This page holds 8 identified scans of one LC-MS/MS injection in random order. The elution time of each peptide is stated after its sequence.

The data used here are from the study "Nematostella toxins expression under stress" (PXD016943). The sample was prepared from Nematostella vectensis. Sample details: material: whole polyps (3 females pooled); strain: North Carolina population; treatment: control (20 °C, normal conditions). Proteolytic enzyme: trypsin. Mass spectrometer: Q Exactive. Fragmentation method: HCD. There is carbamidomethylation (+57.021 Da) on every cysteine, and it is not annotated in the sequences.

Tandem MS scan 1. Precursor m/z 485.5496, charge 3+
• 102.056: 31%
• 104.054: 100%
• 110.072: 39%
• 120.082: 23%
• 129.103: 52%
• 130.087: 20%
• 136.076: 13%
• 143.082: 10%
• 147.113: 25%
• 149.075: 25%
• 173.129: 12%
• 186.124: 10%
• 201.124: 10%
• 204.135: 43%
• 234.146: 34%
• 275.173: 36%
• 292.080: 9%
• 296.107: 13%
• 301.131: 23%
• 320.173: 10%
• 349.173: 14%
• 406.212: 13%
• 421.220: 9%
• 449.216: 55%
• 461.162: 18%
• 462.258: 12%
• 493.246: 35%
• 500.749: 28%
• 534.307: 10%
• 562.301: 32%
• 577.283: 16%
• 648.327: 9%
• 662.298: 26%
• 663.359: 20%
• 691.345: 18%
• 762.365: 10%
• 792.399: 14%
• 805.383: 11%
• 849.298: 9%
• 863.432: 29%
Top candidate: MCYHAEGISMAGK
Probability: 0.99
Identified fragments: immonium M at 104.05, y1-H2O at 129.10, y2 at 204.14, immonium H at 110.07, y3 at 275.17, y5 at 493.25, immonium E at 102.06, y9 at 863.43, y10++ at 500.75, y12++ at 662.30, y1 at 147.11, int. YH at 301.13, y1-NH3 at 130.09, int. CYH at 461.16, y8 at 792.40, immonium Y at 136.08, y4 at 406.21, int. IS-CO at 173.13, int. IS at 201.12, y2-H2O at 186.12, b2 at 292.08, b7 at 849.30
RT (min): 45.4

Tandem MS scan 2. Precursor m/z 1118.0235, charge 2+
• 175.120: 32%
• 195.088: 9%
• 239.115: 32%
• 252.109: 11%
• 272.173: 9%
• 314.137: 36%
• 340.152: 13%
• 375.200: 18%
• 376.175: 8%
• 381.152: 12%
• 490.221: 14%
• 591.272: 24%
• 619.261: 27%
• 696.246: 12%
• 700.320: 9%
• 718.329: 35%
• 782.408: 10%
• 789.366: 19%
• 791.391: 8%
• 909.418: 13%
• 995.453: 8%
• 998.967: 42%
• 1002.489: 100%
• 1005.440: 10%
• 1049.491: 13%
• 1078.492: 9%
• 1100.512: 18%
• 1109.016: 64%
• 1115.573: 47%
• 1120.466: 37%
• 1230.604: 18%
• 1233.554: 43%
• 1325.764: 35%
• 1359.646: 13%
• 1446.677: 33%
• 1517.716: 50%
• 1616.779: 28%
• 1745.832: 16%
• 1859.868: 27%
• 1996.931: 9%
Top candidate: HTHNEVASEDIPNSLSEAER
Probability: 0.99
Identified fragments: y9 at 1002.49, p-H2O++ at 1109.02, y14 at 1517.72, y10 at 1115.57, b11 at 1233.55, y18++ at 998.97, b10 at 1120.47, b6 at 718.33, y13 at 1446.68, y1 at 175.12, b2 at 239.12, y15 at 1616.78, y17 at 1859.87, b5 at 619.26, y5 at 591.27, b7 at 789.37, y11 at 1230.60, y3 at 375.20, y16 at 1745.83, b4 at 490.22, y12 at 1359.65, y19++ at 1049.49, int. HNE at 381.15, int. HN at 252.11, b9 at 1005.44, y18 at 1996.93, b6-H2O at 700.32, b3 at 376.18, y7 at 791.39
RT (min): 46.6

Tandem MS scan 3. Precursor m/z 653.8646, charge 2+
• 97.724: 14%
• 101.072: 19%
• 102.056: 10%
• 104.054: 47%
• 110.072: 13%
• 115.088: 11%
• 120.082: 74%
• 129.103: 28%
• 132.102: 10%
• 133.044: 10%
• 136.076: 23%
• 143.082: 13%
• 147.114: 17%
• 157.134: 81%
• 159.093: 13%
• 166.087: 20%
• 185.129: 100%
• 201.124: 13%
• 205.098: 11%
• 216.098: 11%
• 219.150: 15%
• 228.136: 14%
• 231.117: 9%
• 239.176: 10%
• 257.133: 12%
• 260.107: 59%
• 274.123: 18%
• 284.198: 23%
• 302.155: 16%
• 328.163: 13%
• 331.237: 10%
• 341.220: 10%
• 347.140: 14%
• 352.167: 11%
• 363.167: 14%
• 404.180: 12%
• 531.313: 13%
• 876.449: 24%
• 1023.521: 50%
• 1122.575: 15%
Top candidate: ALVFDMVAELAK
Probability: 0.99
Identified fragments: b2 at 185.13, a2 at 157.13, immonium F at 120.08, y9 at 1023.52, immonium M at 104.05, y1-H2O at 129.10, y8 at 876.45, b3 at 284.20, y1 at 147.11, int. MVA at 302.16, y10 at 1122.58, y2-NH3 at 201.12, y5 at 531.31, y3 at 331.24, immonium E at 102.06, int. MV at 231.12
RT (min): 133.6

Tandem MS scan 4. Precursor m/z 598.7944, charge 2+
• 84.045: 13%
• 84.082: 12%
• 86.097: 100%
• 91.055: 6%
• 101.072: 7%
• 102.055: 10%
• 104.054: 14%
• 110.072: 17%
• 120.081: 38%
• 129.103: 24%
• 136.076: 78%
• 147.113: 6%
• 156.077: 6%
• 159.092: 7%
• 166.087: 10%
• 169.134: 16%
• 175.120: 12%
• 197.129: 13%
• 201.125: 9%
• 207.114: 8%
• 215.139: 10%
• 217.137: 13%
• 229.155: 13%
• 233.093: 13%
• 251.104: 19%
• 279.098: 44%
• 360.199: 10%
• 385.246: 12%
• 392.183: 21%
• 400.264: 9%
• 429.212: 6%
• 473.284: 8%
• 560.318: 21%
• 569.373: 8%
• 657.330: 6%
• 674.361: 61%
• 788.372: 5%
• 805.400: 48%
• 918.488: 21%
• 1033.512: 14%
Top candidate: YDLMNSINAR
Probability: 0.99
Identified fragments: immonium L/I at 86.10, immonium Y at 136.08, y6 at 674.36, y7 at 805.40, b2 at 279.10, y8 at 918.49, b3 at 392.18, y5 at 560.32, a2 at 251.10, immonium M at 104.05, y9 at 1033.51, y1 at 175.12, y3 at 360.20, int. SI at 201.13, y4 at 473.28, y6-NH3 at 657.33, int. NSIN at 429.21, y7-NH3 at 788.37
RT (min): 84.1

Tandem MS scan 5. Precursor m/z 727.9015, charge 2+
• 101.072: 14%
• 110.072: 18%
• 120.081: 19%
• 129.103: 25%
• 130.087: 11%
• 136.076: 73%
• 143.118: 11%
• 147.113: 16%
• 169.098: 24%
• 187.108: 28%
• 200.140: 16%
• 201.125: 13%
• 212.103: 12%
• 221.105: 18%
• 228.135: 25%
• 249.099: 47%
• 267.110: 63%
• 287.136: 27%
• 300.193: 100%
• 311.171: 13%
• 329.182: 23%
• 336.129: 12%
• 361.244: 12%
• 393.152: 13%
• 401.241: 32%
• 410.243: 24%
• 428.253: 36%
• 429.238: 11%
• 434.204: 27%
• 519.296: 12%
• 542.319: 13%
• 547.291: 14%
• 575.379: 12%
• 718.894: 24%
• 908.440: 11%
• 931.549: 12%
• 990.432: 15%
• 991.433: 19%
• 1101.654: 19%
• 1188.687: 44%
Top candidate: EHSGLQLDTLTLK
Probability: 0.99
Identified fragments: b2 at 267.11, b2-H2O at 249.10, y11 at 1188.69, y1-H2O at 129.10, p-H2O++ at 718.89, y10 at 1101.65, immonium H at 110.07, y1 at 147.11, immonium Q at 101.07, b4-H2O at 393.15, y8 at 931.55, y3 at 361.24, b3-H2O at 336.13, y5 at 575.38, y1-NH3 at 130.09
RT (min): 83.1

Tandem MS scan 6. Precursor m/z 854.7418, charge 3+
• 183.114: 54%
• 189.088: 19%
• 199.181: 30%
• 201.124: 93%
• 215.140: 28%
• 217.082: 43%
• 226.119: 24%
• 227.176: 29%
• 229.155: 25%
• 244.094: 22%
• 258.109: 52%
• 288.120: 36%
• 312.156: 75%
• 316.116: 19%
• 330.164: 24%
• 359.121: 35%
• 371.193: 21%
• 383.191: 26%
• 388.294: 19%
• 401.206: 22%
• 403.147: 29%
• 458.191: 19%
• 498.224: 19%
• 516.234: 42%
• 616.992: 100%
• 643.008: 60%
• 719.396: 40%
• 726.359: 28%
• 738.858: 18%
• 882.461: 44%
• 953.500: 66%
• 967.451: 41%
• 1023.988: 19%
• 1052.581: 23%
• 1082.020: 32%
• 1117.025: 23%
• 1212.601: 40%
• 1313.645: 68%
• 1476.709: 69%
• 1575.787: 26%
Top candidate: LSEADIDDGAVYTCVAYTDDKLK
Probability: 0.99
Identified fragments: b2 at 201.12, b3-H2O at 312.16, y12 at 1476.71, y11 at 1313.65, y8 at 953.50, b2-H2O at 183.11, y7 at 882.46, int. SE at 217.08, b5 at 516.23, y17++ at 967.45, y10 at 1212.60, y6 at 719.40, int. SEA at 288.12, int. DDGA at 359.12, int. SEAD at 403.15, y13 at 1575.79, b4-H2O at 383.19, b3 at 330.16, y20++ at 1117.03, int. DGA at 244.09, b4 at 401.21, y3 at 388.29, int. SE-CO at 189.09, int. EAD at 316.12, b5-H2O at 498.22, y18++ at 1023.99, y12++ at 738.86
RT (min): 101.0

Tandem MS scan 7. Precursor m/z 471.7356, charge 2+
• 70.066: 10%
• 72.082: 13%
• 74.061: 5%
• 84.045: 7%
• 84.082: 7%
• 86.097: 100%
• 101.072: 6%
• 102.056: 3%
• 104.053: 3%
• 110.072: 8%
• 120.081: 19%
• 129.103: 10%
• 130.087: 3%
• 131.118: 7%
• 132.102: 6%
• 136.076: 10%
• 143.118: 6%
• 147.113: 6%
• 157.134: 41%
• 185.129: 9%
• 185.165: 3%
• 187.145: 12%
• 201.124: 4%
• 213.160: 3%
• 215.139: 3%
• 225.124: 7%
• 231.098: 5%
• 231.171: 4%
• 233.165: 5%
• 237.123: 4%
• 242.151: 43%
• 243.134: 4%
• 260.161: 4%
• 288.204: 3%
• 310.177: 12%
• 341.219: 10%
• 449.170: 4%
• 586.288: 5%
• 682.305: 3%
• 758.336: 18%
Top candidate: ALGDFEYK
Probability: 0.99
Identified fragments: immonium L/I at 86.10, b3 at 242.15, a2 at 157.13, immonium F at 120.08, y6 at 758.34, y2 at 310.18, y1-H2O at 129.10, immonium Y at 136.08, b2 at 185.13, immonium K-NH3 at 84.08, immonium E-H2O at 84.05, y1 at 147.11, y4 at 586.29, int. GDFE at 449.17, immonium E at 102.06, y1-NH3 at 130.09
RT (min): 71.5

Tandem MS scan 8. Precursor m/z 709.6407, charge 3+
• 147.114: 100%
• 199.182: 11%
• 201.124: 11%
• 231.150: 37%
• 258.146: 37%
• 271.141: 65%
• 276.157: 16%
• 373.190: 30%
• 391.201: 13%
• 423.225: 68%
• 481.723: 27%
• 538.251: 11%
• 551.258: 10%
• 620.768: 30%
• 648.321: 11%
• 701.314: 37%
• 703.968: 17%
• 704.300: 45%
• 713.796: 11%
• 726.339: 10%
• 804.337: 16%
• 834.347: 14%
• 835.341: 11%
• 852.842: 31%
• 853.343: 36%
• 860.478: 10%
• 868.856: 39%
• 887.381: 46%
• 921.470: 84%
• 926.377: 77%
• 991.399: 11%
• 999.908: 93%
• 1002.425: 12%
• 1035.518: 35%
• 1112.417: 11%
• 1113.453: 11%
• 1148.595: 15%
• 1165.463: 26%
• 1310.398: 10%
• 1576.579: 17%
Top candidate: KFDEGRNDYDGEYDFEK
Probability: 0.99
Identified fragments: y1 at 147.11, y16++ at 999.91, b15++ at 926.38, y3 at 423.23, y7 at 887.38, y14++ at 868.86, y2-H2O at 258.15, y5 at 701.31, b14++ isotope at 853.34, b14++ at 852.84, b10++ at 620.77, b3-H2O at 373.19, b8++ at 481.72, y9 at 1165.46, p-NH3+++ at 703.97, y2 at 276.16, y13++ at 804.34, b3 at 391.20, y8 at 1002.43, y4 at 538.25, y16-NH3++ at 991.40, b12++ at 713.80
RT (min): 52.5